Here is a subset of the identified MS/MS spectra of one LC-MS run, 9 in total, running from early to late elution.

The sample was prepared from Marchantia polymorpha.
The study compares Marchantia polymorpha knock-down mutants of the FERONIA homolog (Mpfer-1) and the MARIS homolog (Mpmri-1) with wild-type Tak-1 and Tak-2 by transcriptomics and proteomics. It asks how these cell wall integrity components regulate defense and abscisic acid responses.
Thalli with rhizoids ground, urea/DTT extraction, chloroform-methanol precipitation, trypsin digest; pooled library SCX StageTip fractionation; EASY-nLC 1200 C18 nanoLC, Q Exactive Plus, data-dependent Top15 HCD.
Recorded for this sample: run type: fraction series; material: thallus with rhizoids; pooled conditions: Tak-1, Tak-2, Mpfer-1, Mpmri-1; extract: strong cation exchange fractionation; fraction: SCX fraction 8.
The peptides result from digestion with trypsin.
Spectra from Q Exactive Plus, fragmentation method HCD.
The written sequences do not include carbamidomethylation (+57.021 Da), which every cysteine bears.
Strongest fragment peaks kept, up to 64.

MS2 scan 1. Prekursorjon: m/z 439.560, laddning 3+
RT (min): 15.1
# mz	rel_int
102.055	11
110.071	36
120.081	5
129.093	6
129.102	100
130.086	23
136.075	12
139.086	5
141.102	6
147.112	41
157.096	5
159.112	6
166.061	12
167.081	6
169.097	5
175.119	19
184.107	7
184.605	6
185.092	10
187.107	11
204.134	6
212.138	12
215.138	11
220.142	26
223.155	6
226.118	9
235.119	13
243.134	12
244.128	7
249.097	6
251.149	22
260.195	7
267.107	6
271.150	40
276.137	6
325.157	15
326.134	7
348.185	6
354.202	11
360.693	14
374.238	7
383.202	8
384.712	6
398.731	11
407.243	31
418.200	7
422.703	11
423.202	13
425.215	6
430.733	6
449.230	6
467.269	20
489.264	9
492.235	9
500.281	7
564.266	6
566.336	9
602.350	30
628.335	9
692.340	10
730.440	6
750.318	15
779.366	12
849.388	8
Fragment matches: 147.11 [y1 +K], 348.19 [y3 +SN], 449.23 [y4 +T], 564.27 [y5 +D], 750.32 [y7 +GE], 849.39 [y8 +V], 271.15 [b2 +RN], 184.61 [b3²⁺ +P], 467.27 [b4 +V], 566.34 [b5 +V], 129.10 [y1-H2O], 130.09 [y1-NH3], 244.13 [y2-NH3], 425.22 [b8-H2O²⁺], 102.06 [imm(E)]
Assignment: RNPVVGEDTSNK selected as M+1
Reliability: near certain
Elemental formula: C53H90N18O21
Order not fixed by the main ion series: R1-N2, G6-E7, S10-N11

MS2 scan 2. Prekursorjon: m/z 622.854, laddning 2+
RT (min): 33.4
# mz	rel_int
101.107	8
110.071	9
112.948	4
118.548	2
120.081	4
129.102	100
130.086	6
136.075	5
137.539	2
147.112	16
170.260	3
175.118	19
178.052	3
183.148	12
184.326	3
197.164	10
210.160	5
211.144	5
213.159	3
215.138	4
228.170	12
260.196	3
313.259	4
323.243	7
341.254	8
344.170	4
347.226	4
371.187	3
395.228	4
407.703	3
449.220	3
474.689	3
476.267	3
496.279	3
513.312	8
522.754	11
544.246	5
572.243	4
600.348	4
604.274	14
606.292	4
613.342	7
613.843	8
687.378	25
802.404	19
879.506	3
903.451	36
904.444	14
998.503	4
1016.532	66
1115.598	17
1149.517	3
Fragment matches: 175.12 [y1 +R], 513.31 [y4 +PQL], 600.35 [y5 +S], 687.38 [y6 +S], 802.40 [y7 +D], 903.45 [y8 +T], 1016.53 [y9 +L], 1115.60 [y10 +V], 228.17 [b2 +KV], 341.25 [b3 +L], 210.16 [b2-H2O], 211.14 [b2-NH3], 323.24 [b3-H2O], 101.11 [a1], 313.26 [a3], 613.34 [parent-H2O²⁺], 613.84 [parent-NH3²⁺], 213.16 [VL internal], 215.14 [LT internal]
Assignment: KVLTDSSPQLR selected as M+1
Reliability: near certain
Elemental formula: C53H94N16O18
Protein match: Protein kinase domain-containing protein (AXG93_4831s1110, A0A176WAA8)
Taxon: Marchantia polymorpha
Order not fixed by the main ion series: P8-L10

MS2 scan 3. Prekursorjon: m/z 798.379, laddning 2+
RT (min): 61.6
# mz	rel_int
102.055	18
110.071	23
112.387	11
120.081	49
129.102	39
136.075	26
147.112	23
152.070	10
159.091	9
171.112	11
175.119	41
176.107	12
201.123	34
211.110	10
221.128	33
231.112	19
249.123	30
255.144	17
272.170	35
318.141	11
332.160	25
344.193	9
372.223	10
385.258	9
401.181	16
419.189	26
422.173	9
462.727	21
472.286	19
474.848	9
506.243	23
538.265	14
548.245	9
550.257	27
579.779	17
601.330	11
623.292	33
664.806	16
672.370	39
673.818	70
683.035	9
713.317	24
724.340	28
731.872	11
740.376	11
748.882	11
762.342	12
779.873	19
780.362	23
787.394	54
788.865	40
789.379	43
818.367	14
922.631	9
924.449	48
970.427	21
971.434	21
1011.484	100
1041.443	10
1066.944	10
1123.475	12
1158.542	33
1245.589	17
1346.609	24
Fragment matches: 175.12 [y1 +R], 272.17 [y2 +P], 385.26 [y3 +L], 472.29 [y4 +S], 601.33 [y5 +E], 672.37 [y6 +A], 787.39 [y7 +D], 924.45 [y8 +H], 462.73 [y8²⁺], 1011.48 [y9 +S], 506.24 [y9²⁺], 1158.54 [y10 +F], 579.78 [y10²⁺], 1245.59 [y11 +S], 623.29 [y11²⁺], 1346.61 [y12 +T], 673.82 [y12²⁺], 724.34 [y13²⁺ +T], 249.12 [b2 +FT], 1123.48 [b10], 255.14 [y2-NH3], 664.81 [y12-H2O²⁺], 231.11 [b2-H2O], 332.16 [b3-H2O], 419.19 [b4-H2O], 221.13 [a2], 788.87 [parent-H2O²⁺], 789.38 [parent-NH3²⁺], 201.12 [SL internal], 102.06 [imm(E)], 110.07 [imm(H)], 120.08 [imm(F)]
Assignment: FTTSFSHDAESLPR selected as M+1
Reliability: near certain
Elemental formula: C70H103N19O24
Order not fixed by the main ion series: none

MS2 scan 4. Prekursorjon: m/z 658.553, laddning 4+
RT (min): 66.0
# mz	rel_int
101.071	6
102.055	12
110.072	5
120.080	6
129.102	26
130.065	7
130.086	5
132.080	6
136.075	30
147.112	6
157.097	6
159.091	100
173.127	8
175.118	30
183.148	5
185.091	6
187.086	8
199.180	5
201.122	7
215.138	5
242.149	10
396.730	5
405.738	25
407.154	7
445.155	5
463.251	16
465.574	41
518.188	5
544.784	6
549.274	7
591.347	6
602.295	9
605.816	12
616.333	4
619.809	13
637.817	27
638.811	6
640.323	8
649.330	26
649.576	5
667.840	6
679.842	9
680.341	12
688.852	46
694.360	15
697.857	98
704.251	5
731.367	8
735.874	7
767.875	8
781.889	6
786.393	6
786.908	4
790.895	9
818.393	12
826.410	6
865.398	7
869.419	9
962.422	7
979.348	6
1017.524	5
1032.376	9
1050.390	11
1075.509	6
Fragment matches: 175.12 [y1 +R], 405.74 [y6²⁺], 463.25 [y7²⁺ +D], 549.27 [y9²⁺ +GD], 605.82 [y10²⁺ +L], 649.33 [y11²⁺ +S], 697.86 [y12²⁺ +P], 465.57 [y12³⁺], 790.90 [y13²⁺ +W], 826.41 [y14²⁺ +A], 407.15 [b3 +QDY], 979.35 [b8], 1050.39 [b9 +A], 396.73 [y6-H2O²⁺], 640.32 [y11-H2O²⁺], 688.85 [y12-H2O²⁺], 781.89 [y13-H2O²⁺], 518.19 [b4-NH3], 704.25 [b6-NH3], 1032.38 [b9-H2O], 101.07 [a1], 157.10 [PS-CO internal], 173.13 [SL-CO internal], 185.09 [PS internal], 201.12 [SL internal], 445.16 [ADEE internal], 102.06 [imm(E)], 136.08 [imm(Y)], 159.09 [imm(W)]
Assignment: QDYQADEEAWPSLGDDERPPRR selected as M+1
Reliability: very likely
Elemental formula: C111H164N34O41
Order not fixed by the main ion series: Q1-Y3, Q4-E8, G14-D15, E17-R21

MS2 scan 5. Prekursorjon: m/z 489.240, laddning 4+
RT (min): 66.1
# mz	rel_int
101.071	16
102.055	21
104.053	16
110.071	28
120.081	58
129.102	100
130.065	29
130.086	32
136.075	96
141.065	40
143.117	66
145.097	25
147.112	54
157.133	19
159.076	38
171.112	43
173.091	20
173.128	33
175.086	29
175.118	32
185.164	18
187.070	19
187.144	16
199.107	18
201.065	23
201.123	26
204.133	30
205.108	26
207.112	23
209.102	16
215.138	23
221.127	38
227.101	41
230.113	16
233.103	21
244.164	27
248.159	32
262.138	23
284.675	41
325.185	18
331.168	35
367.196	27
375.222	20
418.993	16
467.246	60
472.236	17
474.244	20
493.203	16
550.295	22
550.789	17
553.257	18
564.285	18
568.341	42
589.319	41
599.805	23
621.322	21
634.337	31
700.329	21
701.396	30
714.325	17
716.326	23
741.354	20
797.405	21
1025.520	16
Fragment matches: 147.11 [y1 +K], 204.13 [y2 +G], 553.26 [y5 +GYE], 700.33 [y6 +F], 797.41 [y14²⁺], 187.07 [b2 +AD], 472.24 [b5 +TAI], 129.10 [y1-H2O], 130.09 [y1-NH3], 159.08 [a2], 102.06 [imm(E)], 110.07 [imm(H)], 120.08 [imm(F)], 136.08 [imm(Y)]
Assignment: ADTAIAHSLDKEFGYEGK selected as M+2
Reliability: very likely
Elemental formula: C86H130N22O30
Order not fixed by the main ion series: A1-D2, T3-A4, A6-E12, G14-E16

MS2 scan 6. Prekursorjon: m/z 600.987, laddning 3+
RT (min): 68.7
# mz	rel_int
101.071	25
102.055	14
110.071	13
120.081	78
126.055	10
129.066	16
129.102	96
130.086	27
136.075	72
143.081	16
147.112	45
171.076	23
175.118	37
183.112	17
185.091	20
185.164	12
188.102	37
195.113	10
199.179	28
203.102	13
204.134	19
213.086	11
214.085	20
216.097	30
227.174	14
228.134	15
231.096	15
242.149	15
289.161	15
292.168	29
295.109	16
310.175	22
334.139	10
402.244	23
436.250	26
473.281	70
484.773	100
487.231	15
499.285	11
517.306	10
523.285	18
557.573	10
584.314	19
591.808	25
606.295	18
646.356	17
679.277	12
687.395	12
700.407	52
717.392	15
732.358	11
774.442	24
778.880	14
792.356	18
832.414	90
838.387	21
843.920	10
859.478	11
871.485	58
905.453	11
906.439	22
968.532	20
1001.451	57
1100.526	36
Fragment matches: 147.11 [y1 +K], 204.13 [y2 +G], 687.40 [y7], 774.44 [y8 +S], 871.49 [y9 +P], 436.25 [y9²⁺], 968.53 [y10 +P], 484.77 [y10²⁺], 499.29 [b4], 646.36 [b5 +F], 717.39 [b6 +A], 832.41 [b7 +D], 129.10 [y1-H2O], 130.09 [y1-NH3], 334.14 [FAD internal], 101.07 [imm(Q)], 102.06 [imm(E)], 120.08 [imm(F)]
Assignment: KIEQFADPPSSPLSVGK selected as M+1
Reliability: very likely
Elemental formula: C81H130N20O26
Order not fixed by the main ion series: K1-Q4, S11-V15

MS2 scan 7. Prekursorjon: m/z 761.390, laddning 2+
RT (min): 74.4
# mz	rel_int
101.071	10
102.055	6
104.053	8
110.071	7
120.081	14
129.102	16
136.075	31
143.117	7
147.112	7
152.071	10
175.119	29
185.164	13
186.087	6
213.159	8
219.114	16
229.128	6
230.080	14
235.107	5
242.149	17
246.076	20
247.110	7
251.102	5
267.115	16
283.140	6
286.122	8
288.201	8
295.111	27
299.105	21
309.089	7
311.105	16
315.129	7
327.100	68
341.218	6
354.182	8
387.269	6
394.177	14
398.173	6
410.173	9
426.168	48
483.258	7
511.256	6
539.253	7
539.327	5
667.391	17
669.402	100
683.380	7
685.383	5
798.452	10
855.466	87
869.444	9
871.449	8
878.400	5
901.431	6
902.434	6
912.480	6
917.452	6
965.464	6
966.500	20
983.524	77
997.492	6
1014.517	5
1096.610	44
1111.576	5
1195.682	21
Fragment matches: 175.12 [y1 +R], 288.20 [y2 +L], 387.27 [y3 +V], 669.40 [y6 +PGQ], 798.45 [y7 +E], 855.47 [y8 +G], 983.52 [y9 +Q], 1096.61 [y10 +I], 1195.68 [y11 +V], 327.10 [b2 +YM[+31.9898]], 426.17 [b3 +V], 539.25 [b4 +I], 966.50 [y9-NH3], 483.26 [y9-H2O²⁺], 309.09 [b2-H2O], 299.11 [a2], 398.17 [a3], 511.26 [a4], 185.16 [VI-CO internal], 186.09 [QG internal], 213.16 [VI internal], 242.15 [IQ internal], 283.14 [PGQ internal], 315.13 [QGE internal], 341.22 [VIQ internal], 101.07 [imm(Q)], 102.06 [imm(E)], 104.05 [imm(M)], 136.08 [imm(Y)]
Assignment: YM[+31.9898]VIQGEPGQVLR
Reliability: very likely
Elemental formula: C66H108N18O21S
Order not fixed by the main ion series: Y1-M2, P8-Q10

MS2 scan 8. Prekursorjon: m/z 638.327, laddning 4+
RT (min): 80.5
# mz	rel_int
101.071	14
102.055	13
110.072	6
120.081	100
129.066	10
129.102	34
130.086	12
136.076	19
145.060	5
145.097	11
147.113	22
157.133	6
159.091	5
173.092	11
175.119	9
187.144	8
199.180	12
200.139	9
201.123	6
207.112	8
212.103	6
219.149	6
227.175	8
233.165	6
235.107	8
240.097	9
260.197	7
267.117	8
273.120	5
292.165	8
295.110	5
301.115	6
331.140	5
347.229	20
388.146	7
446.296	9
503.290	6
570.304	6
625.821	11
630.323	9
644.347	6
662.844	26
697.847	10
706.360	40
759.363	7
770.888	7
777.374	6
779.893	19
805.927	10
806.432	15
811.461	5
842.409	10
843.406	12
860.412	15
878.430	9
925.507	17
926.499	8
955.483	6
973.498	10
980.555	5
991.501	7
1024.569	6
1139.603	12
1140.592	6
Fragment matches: 147.11 [y1 +K], 260.20 [y2 +L], 347.23 [y3 +S], 446.30 [y4 +V], 811.46 [y7 +DHI], 925.51 [y8 +N], 1024.57 [y9 +V], 1139.60 [y10 +D], 570.30 [y10²⁺], 662.84 [y12²⁺ +GQ], 706.36 [y13²⁺ +S], 779.89 [y14²⁺ +F], 777.37 [b6], 878.43 [b7 +T], 991.50 [b8 +L], 129.10 [y1-H2O], 130.09 [y1-NH3], 625.82 [y11-NH3²⁺], 697.85 [y13-NH3²⁺], 770.89 [y14-H2O²⁺], 240.10 [b2-H2O], 630.32 [b5-H2O], 759.36 [b6-H2O], 860.41 [b7-H2O], 973.50 [b8-H2O], 102.06 [a1], 145.06 [SG internal], 201.12 [SL internal], 207.11 [FS-CO internal], 235.11 [FS internal], 273.12 [SGQ internal], 292.17 [YK internal], 301.12 [GQD internal], 388.15 [SGQD internal], 101.07 [imm(Q)], 110.07 [imm(H)], 120.08 [imm(F)], 136.08 [imm(Y)]
Assignment: EQYKVETLFSGQDVNDHIVSLK selected as M+1
Reliability: near certain
Elemental formula: C113H177N29O38
Order not fixed by the main ion series: E1-E6, G11-Q12, D16-I18

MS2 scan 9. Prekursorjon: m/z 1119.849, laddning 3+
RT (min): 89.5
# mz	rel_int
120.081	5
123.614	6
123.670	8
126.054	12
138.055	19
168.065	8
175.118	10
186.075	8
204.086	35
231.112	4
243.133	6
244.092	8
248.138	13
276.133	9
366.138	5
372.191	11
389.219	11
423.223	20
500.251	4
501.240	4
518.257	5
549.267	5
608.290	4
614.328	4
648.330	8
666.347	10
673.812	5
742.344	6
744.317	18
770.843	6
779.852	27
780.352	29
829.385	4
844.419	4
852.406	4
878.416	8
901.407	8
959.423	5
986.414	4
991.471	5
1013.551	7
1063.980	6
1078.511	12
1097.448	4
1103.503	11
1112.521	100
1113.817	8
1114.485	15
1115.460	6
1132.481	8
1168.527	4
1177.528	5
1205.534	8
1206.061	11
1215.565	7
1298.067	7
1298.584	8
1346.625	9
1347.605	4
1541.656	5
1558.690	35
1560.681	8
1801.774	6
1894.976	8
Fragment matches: 175.12 [y1 +R], 614.33 [y4 +YYI], 372.19 [y5²⁺ +E], 844.42 [y6 +T], 991.47 [y7 +F], 1078.51 [y8 +S], 1215.57 [y9 +H], 608.29 [y9²⁺], 1346.63 [y10 +M], 673.81 [y10²⁺], 1558.69 [y12 +PD], 779.85 [y12²⁺], 829.39 [y13²⁺ +V], 901.41 [y15²⁺ +GS], 1063.98 [y18²⁺ +PLD], 1112.52 [y19²⁺ +P], 1205.53 [y21²⁺ +GE], 276.13 [b2 +QF], 389.22 [b3 +L], 518.26 [b4 +E], 1132.48 [b10], 1541.66 [y12-NH3], 770.84 [y12-H2O²⁺], 1103.50 [y19-H2O²⁺], 1168.53 [y20-NH3²⁺], 500.25 [b4-H2O], 501.24 [b4-NH3], 744.32 [b6-NH3], 986.41 [b9-NH3], 1114.49 [b10-H2O], 1115.46 [b10-NH3], 1298.07 [b24-H2O²⁺], 1298.58 [b24-NH3²⁺], 248.14 [a2], 243.13 [LE internal], 244.09 [EN internal], 423.22 [PPLD internal], 120.08 [imm(F)], 780.35 [y12²⁺ 13C]
Assignment: QFLENEGQGEPPLDGSVPDMHSFTEYYIR selected as M+2
Reliability: near certain
Elemental formula: C149H215N37O50S
Order not fixed by the main ion series: Q1-F2, N5-Q8, G9-E10, P12-D14, G15-S16, P18-D19, Y26-I28